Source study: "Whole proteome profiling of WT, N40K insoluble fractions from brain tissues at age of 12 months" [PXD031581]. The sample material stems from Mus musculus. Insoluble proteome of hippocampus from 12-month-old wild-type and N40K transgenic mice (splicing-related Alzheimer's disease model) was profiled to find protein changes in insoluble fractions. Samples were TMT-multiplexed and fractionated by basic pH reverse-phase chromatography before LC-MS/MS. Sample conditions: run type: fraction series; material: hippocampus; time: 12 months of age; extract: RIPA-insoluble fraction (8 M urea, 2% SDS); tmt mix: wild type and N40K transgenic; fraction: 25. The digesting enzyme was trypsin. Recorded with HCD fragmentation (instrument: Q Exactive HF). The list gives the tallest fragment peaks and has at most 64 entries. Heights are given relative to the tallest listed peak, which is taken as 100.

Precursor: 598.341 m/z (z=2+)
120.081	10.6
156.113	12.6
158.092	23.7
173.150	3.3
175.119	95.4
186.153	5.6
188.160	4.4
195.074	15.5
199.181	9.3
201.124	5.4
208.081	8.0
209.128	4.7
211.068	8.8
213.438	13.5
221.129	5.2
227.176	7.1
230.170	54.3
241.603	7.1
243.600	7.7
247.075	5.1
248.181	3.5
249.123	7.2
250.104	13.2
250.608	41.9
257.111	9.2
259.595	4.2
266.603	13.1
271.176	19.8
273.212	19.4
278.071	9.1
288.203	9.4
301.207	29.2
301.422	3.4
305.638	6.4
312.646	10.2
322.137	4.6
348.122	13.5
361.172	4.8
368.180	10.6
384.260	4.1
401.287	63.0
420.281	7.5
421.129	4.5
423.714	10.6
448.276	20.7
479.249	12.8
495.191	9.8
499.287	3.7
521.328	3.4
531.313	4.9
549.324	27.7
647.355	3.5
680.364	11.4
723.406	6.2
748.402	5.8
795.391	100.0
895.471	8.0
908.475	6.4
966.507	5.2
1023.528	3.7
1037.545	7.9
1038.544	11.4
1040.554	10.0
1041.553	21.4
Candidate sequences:
  (tmt)-AFTMDILR, probability 99%
Molecular formula: C51[13C]4H91N12[15N]O14S
Calculated monoisotopic mass: 1194.6634 Da
Matched intensity: 64%
Backbone bonds with an ion: 7 of 7
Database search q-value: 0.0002
From protein: Dystonin (Dst, Q91ZU6)
Taxon: Mus musculus
Peak annotations: 120.081 is immonium F, 158.092 is y1-NH3, 175.119 is y1, 199.181 is IL-CO internal, 221.129 is FT-CO internal, 227.176 is IL internal, 230.170 is tag ion, 247.075 is MD internal, 249.123 is FT internal, 271.176 is y2-NH3, 273.212 is a1, 288.203 is y2, 301.207 is b1, 348.122 is TMD internal, 384.260 is y3-NH3, 401.287 is y3, 420.281 is a2, 448.276 is b2, 495.191 is FTMD internal, 499.287 is y4-NH3, 521.328 is a3, 531.313 is b3-H2O, 549.324 is b3, 647.355 is y5, 680.364 is b4, 748.402 is y6, 795.391 is b5, 895.471 is y7, 908.475 is b6